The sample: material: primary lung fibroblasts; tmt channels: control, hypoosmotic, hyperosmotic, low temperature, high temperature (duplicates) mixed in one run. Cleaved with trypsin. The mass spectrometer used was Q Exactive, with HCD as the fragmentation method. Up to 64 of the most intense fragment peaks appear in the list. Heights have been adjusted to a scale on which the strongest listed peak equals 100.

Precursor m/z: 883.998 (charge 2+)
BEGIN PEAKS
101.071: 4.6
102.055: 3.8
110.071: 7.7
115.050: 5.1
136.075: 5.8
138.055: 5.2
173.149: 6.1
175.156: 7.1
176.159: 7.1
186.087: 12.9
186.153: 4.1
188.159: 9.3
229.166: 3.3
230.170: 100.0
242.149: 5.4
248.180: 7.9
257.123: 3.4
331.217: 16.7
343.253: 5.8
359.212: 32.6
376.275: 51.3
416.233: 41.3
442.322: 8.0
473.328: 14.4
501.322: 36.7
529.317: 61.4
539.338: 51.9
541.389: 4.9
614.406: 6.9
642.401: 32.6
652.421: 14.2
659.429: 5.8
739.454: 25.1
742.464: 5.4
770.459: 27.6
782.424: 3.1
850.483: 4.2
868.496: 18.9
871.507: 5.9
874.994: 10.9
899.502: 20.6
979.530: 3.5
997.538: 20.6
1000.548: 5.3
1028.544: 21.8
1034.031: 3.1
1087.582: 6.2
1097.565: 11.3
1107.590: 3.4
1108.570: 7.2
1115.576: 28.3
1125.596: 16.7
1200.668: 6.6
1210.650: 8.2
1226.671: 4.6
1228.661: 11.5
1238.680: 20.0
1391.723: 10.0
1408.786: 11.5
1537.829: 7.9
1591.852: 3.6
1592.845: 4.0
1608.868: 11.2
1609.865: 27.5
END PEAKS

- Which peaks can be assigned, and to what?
  376.275 [y1], 539.338 [y2], 652.421 [y3], 739.454 [y4], 868.496 [y5], 997.538 [y6], 1125.596 [y7], 1238.680 [y8], 1408.786 [y10], 359.212 [b1], 416.233 [b2], 529.317 [b3], 642.401 [b4], 770.459 [b5], 899.502 [b6], 1028.544 [b7], 1115.576 [b8], 1228.661 [b9], 1391.723 [b10], 850.483 [y5-H2O], 979.530 [y6-H2O], 1107.590 [y7-H2O], 1108.570 [y7-NH3], 1097.565 [b8-H2O], 1210.650 [b9-H2O], 331.217 [a1], 501.322 [a3], 614.406 [a4], 742.464 [a5], 871.507 [a6], 1000.548 [a7], 1087.582 [a8], 1200.668 [a9], 874.994 [precursor-H2O++], 242.149 [internal LQ], 101.071 [imm. Q], 102.055 [imm. E], 136.075 [imm. Y], 230.170 [whole tag]

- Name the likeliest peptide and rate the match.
  * [+229.1629]-EGILQEESIYK[+229.1629] - almost certain

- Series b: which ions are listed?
  b1, b2, b3, b4, b5, b6, b7, b8, b9 and b10.